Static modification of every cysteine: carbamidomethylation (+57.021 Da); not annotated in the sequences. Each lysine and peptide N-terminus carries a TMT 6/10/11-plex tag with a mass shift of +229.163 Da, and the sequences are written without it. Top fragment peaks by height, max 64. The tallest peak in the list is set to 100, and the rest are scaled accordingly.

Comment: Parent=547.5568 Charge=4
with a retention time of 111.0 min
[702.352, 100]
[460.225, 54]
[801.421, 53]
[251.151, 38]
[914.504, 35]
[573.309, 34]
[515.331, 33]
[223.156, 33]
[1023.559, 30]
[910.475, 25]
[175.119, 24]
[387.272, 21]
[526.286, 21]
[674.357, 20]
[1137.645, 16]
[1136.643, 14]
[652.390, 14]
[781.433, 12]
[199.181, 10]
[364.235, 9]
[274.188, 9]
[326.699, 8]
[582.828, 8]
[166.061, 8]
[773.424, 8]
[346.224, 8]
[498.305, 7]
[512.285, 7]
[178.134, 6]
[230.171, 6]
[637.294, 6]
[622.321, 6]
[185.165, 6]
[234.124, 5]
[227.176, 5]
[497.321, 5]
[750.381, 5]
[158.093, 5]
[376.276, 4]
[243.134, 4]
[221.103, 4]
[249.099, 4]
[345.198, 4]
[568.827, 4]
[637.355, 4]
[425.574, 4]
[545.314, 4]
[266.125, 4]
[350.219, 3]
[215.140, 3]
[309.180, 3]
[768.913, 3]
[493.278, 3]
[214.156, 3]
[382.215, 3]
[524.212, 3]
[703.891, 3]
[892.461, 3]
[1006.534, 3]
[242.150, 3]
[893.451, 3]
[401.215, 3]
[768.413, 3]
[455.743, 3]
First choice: DDLEVIHLIEEHQLVR (99%)
Calculated monoisotopic mass: 2186.1898 Da; Explained intensity: 91%; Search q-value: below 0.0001; Protein match: RNA-binding protein Ro60 (RO60, O08848); Protein's organism: Mus musculus; Measured neutral mass: 2186.198 Da; Order not shown by the fragments: none
Explained peaks: 702.35 -> b_4, 460.23 -> b_2, 801.42 -> b_5, 251.15 -> internal IH, 914.50 -> b_6, 573.31 -> b_3, 515.33 -> y_4, 223.16 -> internal IH-CO, 1023.56 -> y_8, 910.48 -> y_7, 175.12 -> y_1, 387.27 -> y_3, 526.29 -> b_7 2+, 674.36 -> a_4, 1137.65 -> y_9 isotope, 1136.64 -> y_9, 652.39 -> y_5, 781.43 -> y_6, 199.18 -> internal LI-CO, 364.24 -> internal IHL, 274.19 -> y_2, 326.70 -> y_5 2+, 582.83 -> b_8 2+, 773.42 -> a_5, 498.31 -> y_4-NH3, 512.29 -> y_8 2+, 230.17 -> cleaved tag, 227.18 -> internal LI, 497.32 -> y_4-H2O, 158.09 -> y_1-NH3, 243.13 -> internal LE, 345.20 -> b_1, 568.83 -> y_9 2+, 637.36 -> y_10 2+, 545.31 -> a_3, 266.13 -> internal HQ, 350.22 -> internal VIH, 215.14 -> internal LE-CO, 768.91 -> b_11 2+ isotope, 493.28 -> internal HLIE, 214.16 -> internal QL-CO, 382.22 -> y_6-H2O 2+, 524.21 -> internal EEHQ, 703.89 -> b_10 2+, 892.46 -> y_7-H2O, 1006.53 -> y_8-NH3, 242.15 -> internal QL, 893.45 -> y_7-NH3, 768.41 -> b_11 2+, 455.74 -> y_7 2+

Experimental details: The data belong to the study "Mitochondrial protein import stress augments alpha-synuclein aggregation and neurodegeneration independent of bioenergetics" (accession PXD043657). The specimen is from Mus musculus. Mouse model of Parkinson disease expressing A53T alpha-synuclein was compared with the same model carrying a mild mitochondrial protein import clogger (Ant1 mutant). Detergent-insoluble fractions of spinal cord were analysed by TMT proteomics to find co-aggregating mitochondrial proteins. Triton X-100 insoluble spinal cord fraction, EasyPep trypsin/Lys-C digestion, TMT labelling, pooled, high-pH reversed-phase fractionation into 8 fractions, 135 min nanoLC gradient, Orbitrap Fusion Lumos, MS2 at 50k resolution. Sample conditions: material: spinal cord, Triton X-100 insoluble fraction; extract: 0.5% Triton X-100 insoluble fraction. For digestion, trypsin was used. For these measurements the instrument was Orbitrap Fusion Lumos.